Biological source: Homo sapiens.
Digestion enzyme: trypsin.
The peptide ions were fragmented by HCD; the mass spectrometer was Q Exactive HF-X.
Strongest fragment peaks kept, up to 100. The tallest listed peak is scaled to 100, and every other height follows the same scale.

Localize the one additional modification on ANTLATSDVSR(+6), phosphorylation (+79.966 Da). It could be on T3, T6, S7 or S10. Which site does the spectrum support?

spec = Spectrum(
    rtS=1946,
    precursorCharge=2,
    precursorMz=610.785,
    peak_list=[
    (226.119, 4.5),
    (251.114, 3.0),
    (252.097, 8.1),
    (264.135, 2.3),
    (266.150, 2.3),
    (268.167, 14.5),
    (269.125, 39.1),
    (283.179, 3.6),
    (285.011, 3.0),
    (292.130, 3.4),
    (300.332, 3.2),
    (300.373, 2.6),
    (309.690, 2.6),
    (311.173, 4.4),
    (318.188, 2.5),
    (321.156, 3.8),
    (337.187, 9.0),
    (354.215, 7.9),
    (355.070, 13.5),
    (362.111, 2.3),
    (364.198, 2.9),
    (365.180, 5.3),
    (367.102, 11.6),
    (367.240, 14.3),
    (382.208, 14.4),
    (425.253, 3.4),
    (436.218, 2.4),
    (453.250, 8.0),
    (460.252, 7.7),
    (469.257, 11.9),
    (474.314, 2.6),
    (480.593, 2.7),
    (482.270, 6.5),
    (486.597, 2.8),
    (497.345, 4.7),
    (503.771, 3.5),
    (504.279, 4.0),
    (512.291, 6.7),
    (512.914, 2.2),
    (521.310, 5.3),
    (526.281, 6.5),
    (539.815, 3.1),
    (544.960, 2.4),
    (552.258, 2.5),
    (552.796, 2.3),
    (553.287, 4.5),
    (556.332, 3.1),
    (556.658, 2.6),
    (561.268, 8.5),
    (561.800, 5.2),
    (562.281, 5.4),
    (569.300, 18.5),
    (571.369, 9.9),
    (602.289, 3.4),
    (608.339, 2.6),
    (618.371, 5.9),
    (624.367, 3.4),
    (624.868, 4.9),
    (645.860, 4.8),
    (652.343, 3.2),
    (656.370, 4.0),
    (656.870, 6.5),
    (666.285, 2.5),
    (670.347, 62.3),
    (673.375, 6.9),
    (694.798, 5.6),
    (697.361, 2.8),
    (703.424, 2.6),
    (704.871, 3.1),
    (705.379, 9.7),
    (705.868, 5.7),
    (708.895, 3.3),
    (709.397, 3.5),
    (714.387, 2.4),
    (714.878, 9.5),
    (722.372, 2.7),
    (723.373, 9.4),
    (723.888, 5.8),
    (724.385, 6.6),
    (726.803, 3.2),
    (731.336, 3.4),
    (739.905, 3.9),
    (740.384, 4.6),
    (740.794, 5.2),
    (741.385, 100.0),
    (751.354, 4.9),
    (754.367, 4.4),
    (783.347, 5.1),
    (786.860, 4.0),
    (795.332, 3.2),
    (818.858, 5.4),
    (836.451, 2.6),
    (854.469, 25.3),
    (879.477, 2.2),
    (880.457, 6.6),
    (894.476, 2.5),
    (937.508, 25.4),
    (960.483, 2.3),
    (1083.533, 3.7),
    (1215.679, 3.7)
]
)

Result: site T3, ANT(ph)LATSDVSR(+6). T3, not T6, is consistent with y6 at 670.347, y7 at 741.385 and y8 at 854.469. What is seen for y6 at 670.347, y7 at 741.385 and y8 at 854.469 fits T3 and does not fit S7. When tested against y6 at 670.347, y7 at 741.385 and y8 at 854.469, the placement at T3 holds and the placement at S10 does not.

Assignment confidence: firm
Interpreted peaks: 367.24: y3, 482.27: y4, 569.30: y5, 670.35: y6, 741.39: y7, 854.47: y8, 367.10: b3, 652.34: y6-H2O, 723.37: y7-H2O, 836.45: y8-H2O, 937.51: y9-H3PO4, 469.26: y9-H3PO4^2, 526.28: y10-H3PO4^2, 269.13: b3-H3PO4, 382.21: b4-H3PO4, 453.25: b5-H3PO4, 561.80: precursor-H3PO4^2